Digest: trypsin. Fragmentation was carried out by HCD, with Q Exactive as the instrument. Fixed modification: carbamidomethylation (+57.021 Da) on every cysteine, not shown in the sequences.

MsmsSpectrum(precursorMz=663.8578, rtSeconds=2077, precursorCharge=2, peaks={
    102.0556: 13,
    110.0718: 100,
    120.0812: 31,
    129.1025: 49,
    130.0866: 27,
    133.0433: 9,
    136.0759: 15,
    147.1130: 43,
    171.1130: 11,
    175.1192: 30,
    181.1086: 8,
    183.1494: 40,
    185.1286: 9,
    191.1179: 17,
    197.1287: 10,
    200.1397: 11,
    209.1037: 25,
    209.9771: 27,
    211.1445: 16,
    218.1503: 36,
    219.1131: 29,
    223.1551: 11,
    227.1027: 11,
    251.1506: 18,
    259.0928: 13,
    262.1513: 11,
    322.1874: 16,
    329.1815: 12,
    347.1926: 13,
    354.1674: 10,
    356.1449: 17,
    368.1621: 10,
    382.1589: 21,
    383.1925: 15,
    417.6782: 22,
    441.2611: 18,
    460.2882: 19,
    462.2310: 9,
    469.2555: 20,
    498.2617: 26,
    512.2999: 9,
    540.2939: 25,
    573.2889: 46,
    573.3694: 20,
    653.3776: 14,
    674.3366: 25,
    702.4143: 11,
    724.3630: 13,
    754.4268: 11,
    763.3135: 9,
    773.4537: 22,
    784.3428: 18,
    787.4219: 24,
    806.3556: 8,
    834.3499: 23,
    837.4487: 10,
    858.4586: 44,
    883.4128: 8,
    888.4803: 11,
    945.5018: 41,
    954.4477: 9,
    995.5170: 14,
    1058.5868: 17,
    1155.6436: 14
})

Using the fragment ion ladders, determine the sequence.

Precursor m/z 663.8578, charge 2+, neutral mass 1325.701 Da.

y ions, from the C-terminus, starting at water plus a proton (19.018):
y1 147.1130: +128.0952 = K
y2 218.1503: +71.0373 = A
y3 347.1926: +129.0423 = E
y5 573.2889: +226.0963 = possibly E + P (order not shown)
y6 674.3366: +101.0477 = T
y7 787.4219: +113.0853 = L/I
y8 858.4586: +71.0367 = A
y9 995.5170: +137.0584 = H
From the end of the y ladder to the whole peptide (MH+): 331.19 = an unresolved gap

The b ions, taken from the N-terminus, build up from a proton (1.007):
b2 219.1131: +218.1058 = possibly A + F (order not shown)
b4 469.2555: +250.1424 = possibly H + L/I (order not shown)
b5 540.2939: +71.0384 = A
b6 653.3776: +113.0837 = L/I
b7 754.4268: +101.0492 = T

Joining the ladders at b 219.1131 and y 995.5170: 113.09 = L/I

From these steps alone: <218.1058>LHALT<226.0963>EAK. L is written for L/I.

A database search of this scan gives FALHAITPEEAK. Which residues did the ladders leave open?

The gap of 218.1058 is FA, calculated 218.106.
The gap of 226.0963 is PE, calculated 226.095.
The peptide's calculated mass is 1325.698 Da.

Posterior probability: 0.99
Peak identities: 147.1130 is y1 +K; 218.1503 is y2 +A; 347.1926 is y3 +E; 573.2889 is y5 +PE; 674.3366 is y6 +T; 787.4219 is y7 +I; 858.4586 is y8 +A; 995.5170 is y9 +H; 498.2617 is y9^2+; 219.1131 is b2 +FA; 469.2555 is b4 +LH; 540.2939 is b5 +A; 653.3776 is b6 +I; 754.4268 is b7 +T; 129.1025 is y1-H2O; 130.0866 is y1-NH3; 200.1397 is y2-H2O; 329.1815 is y3-H2O; 191.1179 is a2; 441.2611 is a4; 512.2999 is a5; 181.1086 is internal HA-CO; 185.1286 is internal AL; 209.1037 is internal HA; 223.1551 is internal LH-CO; 227.1027 is internal PE; 251.1506 is internal LH; 259.0928 is internal EE; 322.1874 is internal ALH; 356.1449 is internal PEE; 102.0556 is imm E; 110.0718 is imm H; 120.0812 is imm F